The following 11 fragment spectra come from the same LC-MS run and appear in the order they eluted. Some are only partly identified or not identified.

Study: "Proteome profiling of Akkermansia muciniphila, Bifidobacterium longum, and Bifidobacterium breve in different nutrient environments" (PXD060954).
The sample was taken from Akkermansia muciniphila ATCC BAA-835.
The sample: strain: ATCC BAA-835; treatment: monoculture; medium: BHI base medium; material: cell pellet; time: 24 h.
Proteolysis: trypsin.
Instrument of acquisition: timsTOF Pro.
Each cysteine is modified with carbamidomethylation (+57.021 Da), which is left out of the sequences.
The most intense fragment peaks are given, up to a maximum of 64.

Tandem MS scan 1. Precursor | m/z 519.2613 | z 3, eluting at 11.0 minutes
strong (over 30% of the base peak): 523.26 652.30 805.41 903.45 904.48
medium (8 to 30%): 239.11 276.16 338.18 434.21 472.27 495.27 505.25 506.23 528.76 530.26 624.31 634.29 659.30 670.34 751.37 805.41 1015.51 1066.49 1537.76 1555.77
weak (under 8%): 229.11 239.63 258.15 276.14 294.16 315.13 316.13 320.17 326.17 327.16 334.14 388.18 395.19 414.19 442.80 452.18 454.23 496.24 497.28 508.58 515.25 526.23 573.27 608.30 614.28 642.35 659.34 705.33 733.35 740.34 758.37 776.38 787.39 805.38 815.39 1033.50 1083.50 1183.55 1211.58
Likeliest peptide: HTVNAEVYT(-18.01)SPVEK
Conf.: 50%
Alternatives: HTVNAEVYTS(-18.01)PVEK 40%
Localization is not certain.
Measured neutral mass: 1554.762 Da
Identified fragments, taking the likeliest candidate:
276.16 → y2
472.27 → y4
642.35 → y6
805.41 → y7
904.48 → y8
1033.50 → y9
659.34 → y12++
239.11 → b2
338.18 → b3
523.26 → b5
652.30 → b6
751.37 → b7
705.33 → b13++
258.15 → y2-H2O
787.39 → y7-H2O
1015.51 → y9-H2O
320.17 → b3-H2O
434.21 → b4-H2O
505.25 → b5-H2O
506.23 → b5-NH3
634.29 → b6-H2O
733.35 → b7-H2O
1066.49 → b10-H2O
495.27 → a5
624.31 → a6
1555.77 → parent
315.13 → int. NAE
316.13 → int. YT(-18.01)S-H2O
326.17 → int. PVE
334.14 → int. YT(-18.01)S

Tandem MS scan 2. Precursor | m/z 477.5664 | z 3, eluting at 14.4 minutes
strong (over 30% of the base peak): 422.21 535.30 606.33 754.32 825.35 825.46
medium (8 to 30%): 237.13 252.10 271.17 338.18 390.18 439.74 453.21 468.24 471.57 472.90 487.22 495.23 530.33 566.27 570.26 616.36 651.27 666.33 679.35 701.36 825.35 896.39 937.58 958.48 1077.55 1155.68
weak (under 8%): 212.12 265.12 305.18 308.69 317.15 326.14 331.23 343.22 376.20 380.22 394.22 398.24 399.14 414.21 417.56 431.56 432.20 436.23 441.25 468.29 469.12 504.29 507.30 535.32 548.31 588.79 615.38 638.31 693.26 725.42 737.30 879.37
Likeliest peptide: HVGGALAAMT(-18.01)SDYR
Conf.: 50%
Alternatives: HVGGALAAMTS(-18.01)DYR 35%
Localization is not certain.
Measured neutral mass: 1429.677 Da
Identified fragments, taking the likeliest candidate:
338.18 → y2
453.21 → y3
754.32 → y6
825.35 → y7
896.39 → y8
237.13 → b2
422.21 → b5
535.30 → b6
606.33 → b7
879.37 → y8-NH3
638.31 → y13-H2O++
394.22 → a5
507.30 → a6
471.57 → parent-H2O+++

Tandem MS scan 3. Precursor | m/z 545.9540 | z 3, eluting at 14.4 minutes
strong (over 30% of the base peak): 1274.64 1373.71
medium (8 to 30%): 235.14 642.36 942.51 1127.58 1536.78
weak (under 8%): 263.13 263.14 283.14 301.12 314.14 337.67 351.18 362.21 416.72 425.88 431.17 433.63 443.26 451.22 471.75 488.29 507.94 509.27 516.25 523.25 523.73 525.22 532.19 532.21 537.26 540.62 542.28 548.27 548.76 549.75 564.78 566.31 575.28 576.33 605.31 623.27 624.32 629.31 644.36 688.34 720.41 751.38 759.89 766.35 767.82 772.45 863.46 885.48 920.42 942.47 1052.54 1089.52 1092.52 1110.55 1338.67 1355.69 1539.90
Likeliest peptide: VYVFGQGDKET(-18.01)LAAR
Conf.: 50%
Alternatives: VYVFGQGDKE(-18.01)TLAAR 20%; VYVFGQGD(-18.01)KETLAAR 10%
Localization is not certain.
Measured neutral mass: 1634.840 Da
Identified fragments, taking the likeliest candidate:
642.36 → y6
885.48 → y8
942.51 → y9
471.75 → y9++
1127.58 → y11
1274.64 → y12
1373.71 → y13
1536.78 → y14
263.14 → b2
362.21 → b3
509.27 → b4
566.31 → b5
751.38 → b7
1052.54 → y10-H2O
1110.55 → y11-NH3
629.31 → y12-NH3++
1355.69 → y13-H2O
759.89 → y14-H2O++
235.14 → a2

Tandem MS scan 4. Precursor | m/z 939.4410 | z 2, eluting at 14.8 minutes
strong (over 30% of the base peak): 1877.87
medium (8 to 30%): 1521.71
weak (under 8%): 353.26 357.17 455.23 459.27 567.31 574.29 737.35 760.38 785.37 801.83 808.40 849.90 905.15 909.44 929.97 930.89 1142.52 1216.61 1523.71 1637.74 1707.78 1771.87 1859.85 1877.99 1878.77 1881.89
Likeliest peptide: GIADPIGCGQTAYN(+0.98)NVAR
Conf.: 85%
Alternatives: GIADPIGCGQTAYNN(+0.98)VAR 5%
Localization is not certain.
Bond coverage: 8 of 17; Measured neutral mass: 1876.867 Da; Order not fixed by the main ion series: G1-I2, A3-D4, P5-I6, G7-Q10, N15-R18
Identified fragments, taking the likeliest candidate:
459.27 → y4
574.29 → y5
737.35 → y6
808.40 → y7
909.44 → y8
1521.71 → y14
1707.78 → y16
357.17 → b4
567.31 → b6
1877.87 → parent

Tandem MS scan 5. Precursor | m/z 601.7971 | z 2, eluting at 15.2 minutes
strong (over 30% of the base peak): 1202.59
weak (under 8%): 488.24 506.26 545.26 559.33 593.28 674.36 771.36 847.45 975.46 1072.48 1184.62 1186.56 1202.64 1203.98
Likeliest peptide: INWDDVERR
Conf.: 90%
Bond coverage: 4 of 8; Measured neutral mass: 1201.580 Da; Order not fixed by the main ion series: W3-D4, V6-R9
Identified fragments:
559.33 → y4
674.36 → y5
975.46 → y7
488.24 → y7++
545.26 → y8++
1072.48 → y8-NH3
593.28 → parent-NH3++
1202.59 → parent

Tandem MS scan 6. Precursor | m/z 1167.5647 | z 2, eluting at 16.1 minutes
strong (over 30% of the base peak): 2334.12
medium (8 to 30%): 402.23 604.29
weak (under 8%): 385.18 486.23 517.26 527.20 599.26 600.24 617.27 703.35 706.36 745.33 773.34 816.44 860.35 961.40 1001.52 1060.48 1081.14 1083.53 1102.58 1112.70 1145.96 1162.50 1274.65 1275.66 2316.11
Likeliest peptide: GNNVTMQDTVTATGQIVSDPASK
Conf.: 99%
Bond coverage: 14 of 22; Measured neutral mass: 2333.115 Da; Order not fixed by the main ion series: G1-V4, T11-A12, G14-Q15, P20-K23
Identified fragments:
402.23 → y4
517.26 → y5
604.29 → y6
703.35 → y7
816.44 → y8
1001.52 → y10
1102.58 → y11
1274.65 → y13
385.18 → b4
486.23 → b5
617.27 → b6
745.33 → b7
860.35 → b8
961.40 → b9
1060.48 → b10
599.26 → b6-H2O
600.24 → b6-NH3
2334.12 → parent
1275.66 → y13 iso1

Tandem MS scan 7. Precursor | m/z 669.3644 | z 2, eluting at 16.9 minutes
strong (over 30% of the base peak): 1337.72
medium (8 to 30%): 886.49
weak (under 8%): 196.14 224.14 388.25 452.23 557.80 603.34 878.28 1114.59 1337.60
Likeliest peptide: none found
Measured neutral mass: 1336.714 Da

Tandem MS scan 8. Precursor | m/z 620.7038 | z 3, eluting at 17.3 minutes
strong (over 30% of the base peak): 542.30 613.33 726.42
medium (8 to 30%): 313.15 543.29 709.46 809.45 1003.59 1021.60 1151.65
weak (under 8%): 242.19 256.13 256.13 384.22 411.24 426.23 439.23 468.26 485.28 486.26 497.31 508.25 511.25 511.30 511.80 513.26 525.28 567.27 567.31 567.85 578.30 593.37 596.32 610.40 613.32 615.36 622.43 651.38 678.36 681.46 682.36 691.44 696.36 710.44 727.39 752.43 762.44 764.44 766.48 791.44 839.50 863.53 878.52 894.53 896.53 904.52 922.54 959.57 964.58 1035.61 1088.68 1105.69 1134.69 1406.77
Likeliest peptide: VLLKPASPGTGLIAGNT(-18.01)IR
Conf.: 85%
Bond coverage: 10 of 18; Measured neutral mass: 1859.090 Da; Order not fixed by the main ion series: V1-K4, P5-A6, P8-G9, N16-R19
Identified fragments:
485.28 → y4
542.30 → y5
613.33 → y6
726.42 → y7
839.50 → y8
896.53 → y9
1151.65 → y12
1406.77 → y15
622.43 → b6
709.46 → b7
863.53 → b9
964.58 → b10
1021.60 → b11
511.30 → b11++
1134.69 → b12
567.85 → b12++
468.26 → y4-NH3
525.28 → y5-NH3
596.32 → y6-NH3
878.52 → y9-H2O
691.44 → b7-H2O
1003.59 → b11-H2O
681.46 → a7
256.13 → int. PAS
313.15 → int. ASPG
384.22 → int. KPAS
511.25 → int. PASPGT
511.80 → b11++ iso1

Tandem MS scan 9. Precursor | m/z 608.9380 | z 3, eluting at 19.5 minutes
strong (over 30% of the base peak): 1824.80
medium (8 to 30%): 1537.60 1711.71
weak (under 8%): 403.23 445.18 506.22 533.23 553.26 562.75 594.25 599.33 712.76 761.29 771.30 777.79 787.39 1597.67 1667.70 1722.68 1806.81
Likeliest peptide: INWDATLGEPTADDLR with a calcium ion in place of two protons (+37.947 Da); the site is not settled
Conf.: 40%
Measured neutral mass: 1823.792 Da
Identified fragments:
403.23 → y3
787.39 → y7
506.22 → y9++
562.75 → y10++
1597.67 → y14
533.23 → y14+++
1711.71 → y15
1537.60 → b14
1824.80 → parent

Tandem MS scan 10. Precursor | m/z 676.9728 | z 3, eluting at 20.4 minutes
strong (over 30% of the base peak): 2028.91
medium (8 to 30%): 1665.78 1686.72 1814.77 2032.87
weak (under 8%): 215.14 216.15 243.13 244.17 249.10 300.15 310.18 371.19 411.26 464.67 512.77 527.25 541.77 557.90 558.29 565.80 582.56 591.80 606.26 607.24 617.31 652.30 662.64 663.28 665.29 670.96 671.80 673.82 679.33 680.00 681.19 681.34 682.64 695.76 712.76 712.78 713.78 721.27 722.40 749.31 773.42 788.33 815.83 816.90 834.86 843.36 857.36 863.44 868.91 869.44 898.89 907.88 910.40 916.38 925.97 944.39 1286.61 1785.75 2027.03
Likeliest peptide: unidentified
Measured neutral mass: 2027.897 Da

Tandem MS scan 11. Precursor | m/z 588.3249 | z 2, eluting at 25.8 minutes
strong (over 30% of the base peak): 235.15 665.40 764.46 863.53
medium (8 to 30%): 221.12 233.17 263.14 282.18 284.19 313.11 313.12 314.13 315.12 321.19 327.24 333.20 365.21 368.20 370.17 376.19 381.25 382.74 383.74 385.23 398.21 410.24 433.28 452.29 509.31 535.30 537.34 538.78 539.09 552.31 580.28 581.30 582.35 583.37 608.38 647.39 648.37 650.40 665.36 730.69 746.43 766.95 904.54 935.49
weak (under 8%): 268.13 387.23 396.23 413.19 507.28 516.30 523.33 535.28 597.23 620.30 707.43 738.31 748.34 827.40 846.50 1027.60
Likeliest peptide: QVGVPAIVVYM
Conf.: 70%
Measured neutral mass: 1174.635 Da
Identified fragments:
313.12 → y2
552.31 → b6
665.40 → b7
764.46 → b8
863.53 → b9
268.13 → b3-NH3
535.28 → b6-NH3
647.39 → b7-H2O
648.37 → b7-NH3
846.50 → b9-NH3
282.18 → int. PAI
284.19 → int. AIV
381.25 → int. VPAI